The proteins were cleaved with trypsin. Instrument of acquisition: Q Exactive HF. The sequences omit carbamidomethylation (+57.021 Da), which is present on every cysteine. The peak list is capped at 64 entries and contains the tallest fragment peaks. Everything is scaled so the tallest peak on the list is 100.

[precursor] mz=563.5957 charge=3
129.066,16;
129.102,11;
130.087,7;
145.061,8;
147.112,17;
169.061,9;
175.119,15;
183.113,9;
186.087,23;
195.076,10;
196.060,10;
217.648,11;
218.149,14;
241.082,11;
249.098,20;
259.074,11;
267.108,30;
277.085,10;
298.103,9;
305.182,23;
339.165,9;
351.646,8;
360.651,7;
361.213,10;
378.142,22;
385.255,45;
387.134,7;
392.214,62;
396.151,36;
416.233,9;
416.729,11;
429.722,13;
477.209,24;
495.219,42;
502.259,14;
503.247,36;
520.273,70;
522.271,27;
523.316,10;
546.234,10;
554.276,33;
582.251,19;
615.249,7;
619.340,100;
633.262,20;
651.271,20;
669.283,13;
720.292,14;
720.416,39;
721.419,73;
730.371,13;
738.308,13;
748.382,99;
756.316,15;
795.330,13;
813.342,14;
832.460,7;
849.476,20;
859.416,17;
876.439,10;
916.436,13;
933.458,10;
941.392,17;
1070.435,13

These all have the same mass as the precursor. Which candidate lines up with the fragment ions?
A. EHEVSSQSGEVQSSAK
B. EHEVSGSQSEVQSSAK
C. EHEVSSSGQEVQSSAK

C, i.e. EHEVSSSGQEVQSSAK. Tally of matched b and y ions: 15 for A, 14 for B and 18 for C.

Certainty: 99%
Peaks accounted for:
* 129.102 = y1-H2O
* 130.087 = y1-NH3
* 145.061 = int. SG
* 147.112 = y1
* 186.087 = int. GQ
* 218.149 = y2
* 249.098 = b2-H2O
* 267.108 = b2
* 305.182 = y3
* 378.142 = b3-H2O
* 392.214 = y4
* 396.151 = b3
* 429.722 = y8-H2O++
* 477.209 = b4-H2O
* 495.219 = b4
* 502.259 = y5-H2O
* 503.247 = y5-NH3
* 520.273 = y5
* 582.251 = b5
* 619.340 = y6
* 651.271 = b6-H2O
* 669.283 = b6
* 730.371 = y7-H2O
* 738.308 = b7-H2O
* 748.382 = y7
* 756.316 = b7
* 795.330 = b8-H2O
* 813.342 = b8
* 859.416 = y8-NH3
* 876.439 = y8
* 916.436 = y9-NH3
* 933.458 = y9
* 941.392 = b9
* 1070.435 = b10